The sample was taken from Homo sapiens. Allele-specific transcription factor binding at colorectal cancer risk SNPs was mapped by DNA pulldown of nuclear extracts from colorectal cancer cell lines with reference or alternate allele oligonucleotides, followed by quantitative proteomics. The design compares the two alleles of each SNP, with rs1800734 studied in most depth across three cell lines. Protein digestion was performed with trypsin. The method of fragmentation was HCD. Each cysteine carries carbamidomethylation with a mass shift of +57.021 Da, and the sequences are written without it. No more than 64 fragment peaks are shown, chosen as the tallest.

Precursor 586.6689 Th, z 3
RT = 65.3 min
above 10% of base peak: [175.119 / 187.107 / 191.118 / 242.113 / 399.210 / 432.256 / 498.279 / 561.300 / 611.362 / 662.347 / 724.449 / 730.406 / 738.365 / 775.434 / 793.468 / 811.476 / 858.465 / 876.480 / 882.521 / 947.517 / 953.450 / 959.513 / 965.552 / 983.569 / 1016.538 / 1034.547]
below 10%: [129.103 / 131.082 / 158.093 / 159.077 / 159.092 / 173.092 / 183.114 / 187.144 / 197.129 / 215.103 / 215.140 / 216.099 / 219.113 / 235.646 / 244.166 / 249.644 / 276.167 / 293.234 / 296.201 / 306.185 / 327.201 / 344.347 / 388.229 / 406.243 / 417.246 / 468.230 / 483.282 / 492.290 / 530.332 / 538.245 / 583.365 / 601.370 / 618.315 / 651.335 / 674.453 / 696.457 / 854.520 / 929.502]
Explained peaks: 131.082 internal SA-CO; 158.093 y1-NH3; 159.077 internal SA; 173.092 internal AT; 175.119 y1; 187.144 internal TL-CO; 197.129 internal TL-H2O; 215.140 internal TL; 249.644 b4++; 276.167 y2; 306.185 b5++; 327.201 internal NVL; 399.210 b3; 406.243 b7++; 432.256 y4; 483.282 b9-H2O++; 492.290 b9++; 498.279 b4; 561.300 y5; 583.365 a5; 611.362 b5; 662.347 y6; 696.457 a6; 724.449 b6; 775.434 y7; 793.468 b7-H2O; 811.476 b7; 854.520 a8; 858.465 y8-H2O; 876.480 y8; 882.521 b8; 929.502 y9-H2O; 947.517 y9; 965.552 b9-H2O; 983.569 b9; 1016.538 y10-H2O; 1034.547 y10
Assignment: RQNVLLSATLTEGVTR
Probability correct: 99%
Modifications: none; Calculated monoisotopic mass: 1756.9795 Da; Precursor error: +3.0 ppm; Matched intensity: 75%; Bonds covered: 12 of 15; Protein match: ATP-dependent DNA helicase DDX31 (DDX31, Q9H8H2); Protein positions: 416-431; Protein's organism: Homo sapiens; Observed mass: 1756.985 Da